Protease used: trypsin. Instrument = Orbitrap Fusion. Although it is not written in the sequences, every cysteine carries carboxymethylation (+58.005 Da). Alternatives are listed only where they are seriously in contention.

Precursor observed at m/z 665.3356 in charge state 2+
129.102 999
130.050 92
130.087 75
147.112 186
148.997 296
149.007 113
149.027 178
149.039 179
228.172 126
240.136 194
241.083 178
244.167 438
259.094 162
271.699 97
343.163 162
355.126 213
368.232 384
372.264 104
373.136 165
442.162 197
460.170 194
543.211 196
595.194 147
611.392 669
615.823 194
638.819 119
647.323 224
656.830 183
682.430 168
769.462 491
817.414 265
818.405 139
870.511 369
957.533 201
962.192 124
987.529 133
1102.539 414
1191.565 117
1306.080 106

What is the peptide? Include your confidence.
(fo)-TENSTSAPAAKPK 90%

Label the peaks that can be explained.
y1-H2O: 129.102
b1: 130.050
y1-NH3: 130.087
y1: 147.112
int(APA): 240.136
b2-H2O: 241.083
y2: 244.167
b2: 259.094
b3-H2O: 355.126
int(PAAK): 368.232
y3: 372.264
b3: 373.136
b4-H2O: 442.162
b4: 460.170
b5-H2O: 543.211
y6: 611.392
precursor-NH3(2+): 656.830
y7: 682.430
y8: 769.462
y9: 870.511
y10: 957.533